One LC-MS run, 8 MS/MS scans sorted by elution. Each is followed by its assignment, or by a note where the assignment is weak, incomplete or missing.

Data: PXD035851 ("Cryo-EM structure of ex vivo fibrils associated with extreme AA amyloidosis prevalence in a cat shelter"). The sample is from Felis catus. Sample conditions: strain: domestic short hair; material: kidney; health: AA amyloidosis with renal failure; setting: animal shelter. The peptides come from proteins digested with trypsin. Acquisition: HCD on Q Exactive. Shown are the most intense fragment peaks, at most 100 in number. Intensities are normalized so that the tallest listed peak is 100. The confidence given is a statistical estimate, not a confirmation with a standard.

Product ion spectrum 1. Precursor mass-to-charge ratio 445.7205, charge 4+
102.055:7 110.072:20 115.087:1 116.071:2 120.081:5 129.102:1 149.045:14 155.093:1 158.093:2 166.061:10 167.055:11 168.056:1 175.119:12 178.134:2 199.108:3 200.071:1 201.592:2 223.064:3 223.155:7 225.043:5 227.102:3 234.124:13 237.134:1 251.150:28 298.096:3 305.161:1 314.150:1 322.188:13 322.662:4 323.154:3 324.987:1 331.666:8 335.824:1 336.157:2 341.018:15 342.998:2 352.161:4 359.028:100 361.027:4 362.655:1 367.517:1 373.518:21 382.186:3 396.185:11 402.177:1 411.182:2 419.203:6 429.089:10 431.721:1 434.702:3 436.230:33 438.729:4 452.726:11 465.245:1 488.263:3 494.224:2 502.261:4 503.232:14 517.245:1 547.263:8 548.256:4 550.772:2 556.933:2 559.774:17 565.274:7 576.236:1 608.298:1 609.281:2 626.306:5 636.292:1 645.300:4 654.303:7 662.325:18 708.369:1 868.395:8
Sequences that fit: {"LHC[+57.0215]DKLHVDPENFR": "high"}
Mass error: +0.4 ppm | Matched intensity: 51% | Bond coverage: 10 of 13 | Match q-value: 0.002 | Observed mass: 1778.853 Da | Termini: one end was not made by the enzyme
Matched peaks:
ion	m/z
immonium E	102.055
immonium H	110.072
immonium F	120.081
y1-NH3	158.093
y1	175.119
int(PE-CO)	199.108
a2	223.155
int(PE)	227.102
int(HV)	237.134
b2	251.150
int(HC[+57.0215])	298.096
y2-NH3	305.161
y2	322.188
y5-H2O++	322.662
y5-NH3++	323.154
y5++	331.666
int(HVD)	352.161
b9+++	373.518
b3	411.182
y3-NH3	419.203
y3	436.230
b7++	452.726
int(LHVD)	465.245
b8++	502.261
int(C[+57.0215]DKL)	517.245
y4-H2O	547.263
b9-H2O++	550.772
b9++	559.774
y4	565.274
b10++	608.298
a5	626.306
b5-H2O	636.292
y5-NH3	645.300
b5	654.303
y5	662.325

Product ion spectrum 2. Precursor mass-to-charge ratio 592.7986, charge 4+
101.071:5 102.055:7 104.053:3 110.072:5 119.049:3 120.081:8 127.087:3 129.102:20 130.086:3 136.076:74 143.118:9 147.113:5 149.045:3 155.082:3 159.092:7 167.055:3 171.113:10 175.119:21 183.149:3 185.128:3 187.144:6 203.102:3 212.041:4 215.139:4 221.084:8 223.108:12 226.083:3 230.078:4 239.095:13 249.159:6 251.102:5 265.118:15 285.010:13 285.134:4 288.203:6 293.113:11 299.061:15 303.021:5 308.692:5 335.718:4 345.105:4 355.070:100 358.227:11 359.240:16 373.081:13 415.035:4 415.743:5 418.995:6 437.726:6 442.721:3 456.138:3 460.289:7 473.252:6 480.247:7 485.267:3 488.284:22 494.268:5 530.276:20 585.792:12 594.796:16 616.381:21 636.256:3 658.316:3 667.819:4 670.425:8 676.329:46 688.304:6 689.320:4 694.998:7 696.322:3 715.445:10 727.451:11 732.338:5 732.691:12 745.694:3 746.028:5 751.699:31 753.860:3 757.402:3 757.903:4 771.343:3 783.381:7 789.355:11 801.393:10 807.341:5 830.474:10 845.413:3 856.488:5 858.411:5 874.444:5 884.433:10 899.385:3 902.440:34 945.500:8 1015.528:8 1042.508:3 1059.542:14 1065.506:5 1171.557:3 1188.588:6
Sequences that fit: {"LGLMRDDTIYENDDVKEAIR selected as M+2": "high"}
Matched intensity: 56% | Bond coverage: 16 of 19 | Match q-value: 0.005 | From protein: Cytochrome b-c1 complex subunit 7 (UQCRB, A0ABI7YQP3) | Location: 30-49 | Organism: Felis catus | Observed mass: 2367.165 Da (M+2 peak)
Matched peaks:
ion	m/z
immonium E	102.055
immonium M	104.053
immonium Y	136.076
a2	143.118
b2	171.113
y1	175.119
int(AI)	185.128
int(TI-CO)	187.144
int(TI)	215.139
int(ND)	230.078
int(YE-CO)	265.118
y2	288.203
int(YE)	293.113
y5++	308.692
int(NDD)	345.105
y6++	358.227
y3	359.240
y7++	415.743
b8-H2O++	442.721
y8++	473.252
y4	488.284
y9++	530.276
y10-H2O++	585.792
y10++	594.796
y5	616.381
y11-NH3++	667.819
y11++	676.329
y17+++	694.998
y6	715.445
y18+++	732.691
y19+++	751.699
b7	801.393
y7	830.474
a8	874.444
b8-H2O	884.433
b8	902.440
y8	945.500
b9	1015.528
y9-NH3	1042.508
y9	1059.542
y10-NH3	1171.557
y10	1188.588

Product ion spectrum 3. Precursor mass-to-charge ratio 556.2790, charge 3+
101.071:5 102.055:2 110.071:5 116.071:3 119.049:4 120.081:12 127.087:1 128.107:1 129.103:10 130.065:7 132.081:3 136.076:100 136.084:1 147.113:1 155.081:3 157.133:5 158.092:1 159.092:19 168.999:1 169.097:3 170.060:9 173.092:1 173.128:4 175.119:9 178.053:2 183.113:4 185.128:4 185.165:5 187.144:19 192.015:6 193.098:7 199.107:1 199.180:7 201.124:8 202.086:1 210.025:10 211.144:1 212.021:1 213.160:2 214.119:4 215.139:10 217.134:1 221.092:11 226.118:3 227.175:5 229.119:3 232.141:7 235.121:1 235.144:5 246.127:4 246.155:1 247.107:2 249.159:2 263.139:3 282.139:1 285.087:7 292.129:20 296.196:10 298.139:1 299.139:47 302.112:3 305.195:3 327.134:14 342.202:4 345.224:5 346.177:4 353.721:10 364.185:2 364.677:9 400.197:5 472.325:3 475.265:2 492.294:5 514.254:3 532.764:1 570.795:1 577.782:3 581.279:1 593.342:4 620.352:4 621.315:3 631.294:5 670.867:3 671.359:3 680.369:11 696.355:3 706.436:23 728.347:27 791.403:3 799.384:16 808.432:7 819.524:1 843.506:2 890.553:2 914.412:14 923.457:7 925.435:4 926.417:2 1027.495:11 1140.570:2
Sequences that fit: {"YYVTIIDAPGHRDF": "high"}
Mass error: +0.0 ppm | Matched intensity: 53% | Bond coverage: 8 of 13 | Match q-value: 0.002 | From protein: Elongation factor 1-alpha 1 (EEF1A1, Q66RN5) | Location: 85-98 | Organism: Felis catus | Observed mass: 1665.815 Da | Termini: one end was not made by the enzyme
Matched peaks:
ion	m/z
immonium H	110.071
immonium F	120.081
int(PG-CO)	127.087
immonium Y	136.076
int(PG)	155.081
int(AP)	169.097
int(VT-CO)	173.128
int(VT-H2O)	183.113
int(TI-CO)	187.144
int(II-CO)	199.180
int(VT)	201.124
int(TI)	215.139
int(APG)	226.118
int(II)	227.175
int(ID)	229.119
int(YV-CO)	235.144
int(YV)	263.139
a2	299.139
b2	327.134
int(IID)	342.202
int(YVT-H2O)	346.177
int(YVT)	364.185
y6++	364.677
y7++	400.197
y9++	514.254
y10++	570.795
y11++	621.315
y5	631.294
y6	728.347
y7	799.384
y8	914.412
y9	1027.495
y10	1140.570

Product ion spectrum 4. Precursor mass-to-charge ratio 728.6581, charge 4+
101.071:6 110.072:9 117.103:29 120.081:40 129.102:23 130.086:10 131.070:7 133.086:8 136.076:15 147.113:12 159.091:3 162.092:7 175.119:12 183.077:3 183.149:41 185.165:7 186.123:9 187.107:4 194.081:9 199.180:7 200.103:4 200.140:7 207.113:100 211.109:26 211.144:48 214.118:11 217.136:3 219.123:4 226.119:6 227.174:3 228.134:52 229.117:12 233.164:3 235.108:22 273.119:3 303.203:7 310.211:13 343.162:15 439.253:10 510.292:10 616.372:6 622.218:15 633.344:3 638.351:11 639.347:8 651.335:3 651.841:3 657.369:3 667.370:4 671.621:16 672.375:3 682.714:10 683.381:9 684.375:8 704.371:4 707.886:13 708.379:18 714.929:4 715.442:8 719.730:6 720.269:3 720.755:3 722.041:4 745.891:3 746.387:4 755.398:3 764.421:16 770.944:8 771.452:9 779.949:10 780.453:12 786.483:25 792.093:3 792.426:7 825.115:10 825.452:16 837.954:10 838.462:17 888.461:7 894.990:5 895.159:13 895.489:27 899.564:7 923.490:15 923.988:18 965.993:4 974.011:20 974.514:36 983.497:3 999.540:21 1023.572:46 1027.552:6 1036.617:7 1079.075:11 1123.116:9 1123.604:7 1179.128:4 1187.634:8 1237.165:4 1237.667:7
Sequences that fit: {"VQPLVEAQPNVDKLVEDHLAVQSLIR selected as M+1": "fairly high"}
Matched intensity: 33% | Bond coverage: 11 of 25 | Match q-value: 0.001 | From protein: 2-oxoglutarate dehydrogenase complex component E1 (OGDH, A0ABI7XWC9) | Location: 287-312 | Organism: Felis catus | Observed mass: 2910.603 Da (M+1 peak)
Matched peaks:
ion	m/z
immonium Q	101.071
immonium H	110.072
y1	175.119
a2	200.140
b2-NH3	211.109
b2	228.134
int(PLV)	310.211
int(PLVE)	439.253
int(PLVEA)	510.292
y5	616.372
int(PLVEAQ)	638.351
int(PNVDKL)	667.370
y24++++	671.621
y18+++	682.714
y6	715.442
y7	786.483
y21+++	792.093
y21+++ isotope	792.426
y22+++	825.115
y22+++ isotope	825.452
y24+++	895.159
y24+++ isotope	895.489
y8	899.564
y18++	1023.572
y9	1036.617
y19-NH3++	1079.075
y20++	1123.116
y21-NH3++	1179.128
y21++	1187.634
y22++	1237.165
y22++ isotope	1237.667

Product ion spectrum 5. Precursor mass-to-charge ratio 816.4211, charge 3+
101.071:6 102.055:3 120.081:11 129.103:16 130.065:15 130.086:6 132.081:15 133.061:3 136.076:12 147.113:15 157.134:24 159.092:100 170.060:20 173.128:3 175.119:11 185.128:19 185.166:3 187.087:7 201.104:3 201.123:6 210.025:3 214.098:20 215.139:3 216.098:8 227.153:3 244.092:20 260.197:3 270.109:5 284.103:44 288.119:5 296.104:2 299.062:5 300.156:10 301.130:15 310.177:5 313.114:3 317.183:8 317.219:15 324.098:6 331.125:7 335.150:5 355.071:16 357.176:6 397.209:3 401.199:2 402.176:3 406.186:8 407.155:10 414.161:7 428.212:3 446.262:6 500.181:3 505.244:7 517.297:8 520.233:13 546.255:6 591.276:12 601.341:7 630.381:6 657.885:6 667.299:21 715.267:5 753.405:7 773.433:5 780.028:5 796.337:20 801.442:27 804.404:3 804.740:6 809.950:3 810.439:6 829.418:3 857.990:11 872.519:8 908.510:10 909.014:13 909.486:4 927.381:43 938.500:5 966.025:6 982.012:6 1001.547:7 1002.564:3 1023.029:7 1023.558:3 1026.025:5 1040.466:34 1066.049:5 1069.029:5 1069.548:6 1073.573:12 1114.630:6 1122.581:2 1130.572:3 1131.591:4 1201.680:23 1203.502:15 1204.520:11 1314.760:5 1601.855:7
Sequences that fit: {"WNTDNTLGTEISLENKLAEGLK selected as M+1": "high"}
Matched intensity: 44% | Bond coverage: 17 of 21 | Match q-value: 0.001 | From protein: Non-selective voltage-gated ion channel VDAC3 (VDAC3, A0ABI7ZET3) | Location: 75-96 | Organism: Felis catus | Observed mass: 2446.241 Da (M+1 peak)
Matched peaks:
ion	m/z
immonium E	102.055
y1-H2O	129.103
y1-NH3	130.086
y1	147.113
immonium W	159.092
y2	260.197
int(GTE-H2O)	270.109
b2-NH3	284.103
int(GTE)	288.119
int(EGL)	300.156
b2	301.130
int(NTD-H2O)	313.114
y3	317.219
int(NTD)	331.125
int(LEN)	357.176
int(LGTE)	401.199
b3	402.176
y4	446.262
b4-NH3	500.181
y5	517.297
y11++	601.341
y6	630.381
y12++	657.885
b6-NH3	715.267
y15++	801.442
y16++	857.990
y8	872.519
y17++	908.510
y17++ isotope	909.014
y9	1001.547
y19++	1023.029
y20++	1073.573
y10	1114.630
y21++	1130.572
y11	1201.680
y12	1314.760
y15	1601.855

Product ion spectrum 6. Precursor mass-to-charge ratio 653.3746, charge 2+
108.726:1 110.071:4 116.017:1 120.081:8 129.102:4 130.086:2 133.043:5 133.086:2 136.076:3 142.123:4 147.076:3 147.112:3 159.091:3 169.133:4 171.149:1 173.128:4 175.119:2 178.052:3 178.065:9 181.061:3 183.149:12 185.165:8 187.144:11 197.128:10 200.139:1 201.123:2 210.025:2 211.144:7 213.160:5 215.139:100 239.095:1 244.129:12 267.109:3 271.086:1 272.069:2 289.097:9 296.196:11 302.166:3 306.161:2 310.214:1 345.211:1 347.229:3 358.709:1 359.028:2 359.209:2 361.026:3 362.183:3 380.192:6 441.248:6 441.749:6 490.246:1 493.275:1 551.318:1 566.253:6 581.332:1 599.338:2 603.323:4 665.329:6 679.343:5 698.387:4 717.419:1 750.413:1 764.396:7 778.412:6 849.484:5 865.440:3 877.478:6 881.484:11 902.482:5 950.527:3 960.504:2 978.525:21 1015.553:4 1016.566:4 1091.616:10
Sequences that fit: {"ITVVDALHEIPV": "low"}
Observed mass: 1304.735 Da
Matched peaks:
ion	m/z
immonium H	110.071
int(TV-CO)	173.128
int(IP-CO)	183.149
a2	187.144
b2-H2O	197.128
int(TV)	201.123
int(IP)	211.144
b2	215.139
int(HE)	267.109
b3-H2O	296.196
y3-H2O	310.214
int(LHE-H2O)	362.183
int(LHE)	380.192
int(LHEI)	493.275
b6-H2O	581.332
b6	599.338
b8	849.484
a9	950.527
b9	978.525
b10	1091.616

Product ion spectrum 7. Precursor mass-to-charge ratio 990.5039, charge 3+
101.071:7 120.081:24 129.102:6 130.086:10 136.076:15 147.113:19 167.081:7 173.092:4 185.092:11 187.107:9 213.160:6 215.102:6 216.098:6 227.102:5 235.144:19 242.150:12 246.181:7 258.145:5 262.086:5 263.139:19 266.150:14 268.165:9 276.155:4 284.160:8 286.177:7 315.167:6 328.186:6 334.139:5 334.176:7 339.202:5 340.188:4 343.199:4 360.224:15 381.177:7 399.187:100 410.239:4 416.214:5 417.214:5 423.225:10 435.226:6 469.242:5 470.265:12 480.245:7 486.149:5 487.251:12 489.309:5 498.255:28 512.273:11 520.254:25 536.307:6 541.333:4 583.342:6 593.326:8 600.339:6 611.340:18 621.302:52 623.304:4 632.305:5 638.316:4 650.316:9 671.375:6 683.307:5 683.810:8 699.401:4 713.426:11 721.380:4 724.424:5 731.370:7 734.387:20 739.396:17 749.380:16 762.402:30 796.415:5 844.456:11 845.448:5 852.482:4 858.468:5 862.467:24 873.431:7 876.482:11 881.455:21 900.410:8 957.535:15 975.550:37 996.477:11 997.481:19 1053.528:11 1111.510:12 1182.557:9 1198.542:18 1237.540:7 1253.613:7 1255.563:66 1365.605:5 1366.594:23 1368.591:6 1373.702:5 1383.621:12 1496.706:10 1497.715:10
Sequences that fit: {"YVATSQVLLPSVDVLQGSDDFLTC[+57.0215]NVK selected as M+1": "high"}
Matched intensity: 72% | Bond coverage: 20 of 26 | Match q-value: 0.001 | From protein: Ig-like domain-containing protein (A0ABI7Y275) | Location: 42-68 | Organism: Felis catus | Observed mass: 2968.490 Da (M+1 peak)
Matched peaks:
ion	m/z
immonium Q	101.071
immonium F	120.081
y1-H2O	129.102
y1-NH3	130.086
immonium Y	136.076
y1	147.113
int(PS-H2O)	167.081
int(AT)	173.092
int(PS)	185.092
int(SV)	187.107
int(VL)	213.160
int(VD)	215.102
int(SQ)	216.098
a2	235.144
int(LQ)	242.150
y2	246.181
int(TC[+57.0215])	262.086
b2	263.139
int(PSV-H2O)	266.150
int(PSV)	284.160
int(SQV)	315.167
int(DVL)	328.186
b3	334.176
y3-NH3	343.199
y3	360.224
int(PSVD)	399.187
int(TSQV)	416.214
b4-H2O	417.214
b4	435.226
int(PSVDV)	498.255
y4	520.254
int(PSVDVL)	611.340
y5	621.302
b6-H2O	632.305
b6	650.316
y12-H2O++	683.307
y12-H2O++ isotope	683.810
b7-H2O	731.370
y6	734.387
b7	749.380
b8-H2O	844.456
b8-NH3	845.448
b8	862.467
y7	881.455
b9-H2O	957.535
b9	975.550
y8	996.477
y18++	997.481
y9	1111.510
y10	1198.542
y11	1255.563
y12-H2O	1365.605
y12-NH3	1366.594
y12	1383.621
y13	1496.706
y13 isotope	1497.715

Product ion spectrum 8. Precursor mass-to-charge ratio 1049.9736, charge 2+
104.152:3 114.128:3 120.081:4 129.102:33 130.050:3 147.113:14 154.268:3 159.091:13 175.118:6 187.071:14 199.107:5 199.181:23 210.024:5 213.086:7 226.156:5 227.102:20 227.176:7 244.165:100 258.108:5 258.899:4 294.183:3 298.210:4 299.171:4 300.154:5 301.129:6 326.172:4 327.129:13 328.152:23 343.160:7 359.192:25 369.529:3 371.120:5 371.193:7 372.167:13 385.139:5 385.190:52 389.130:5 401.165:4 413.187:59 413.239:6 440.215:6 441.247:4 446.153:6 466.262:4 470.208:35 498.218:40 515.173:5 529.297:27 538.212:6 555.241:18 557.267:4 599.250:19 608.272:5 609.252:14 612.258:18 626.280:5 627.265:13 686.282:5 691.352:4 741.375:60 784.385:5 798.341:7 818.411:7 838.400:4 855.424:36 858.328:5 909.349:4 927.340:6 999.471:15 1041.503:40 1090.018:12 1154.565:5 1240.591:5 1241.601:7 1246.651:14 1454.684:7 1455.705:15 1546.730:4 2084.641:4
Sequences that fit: {"C[+39.9949]IGVGESDGSIWNPDGIDPK": "medium"}
Observed mass: 2097.933 Da
Matched peaks:
ion	m/z
y1-H2O	129.102
y1	147.113
immonium W	159.091
int(GE)	187.071
int(PD)	213.086
y2-H2O	226.156
y2	244.165
int(WN)	301.129
int(IDP)	326.172
int(NPD)	327.129
int(GVGE)	343.160
y3	359.192
a4	385.190
int(GESD)	389.130
int(DGID)	401.165
b4	413.187
b5	470.208
int(PDGID)	498.218
y5	529.297
b6	599.250
b7	686.282
y7	741.375
y8-NH3	838.400
y8	855.424
b9	858.328
b10-H2O	927.340
y9	1041.503
y11	1241.601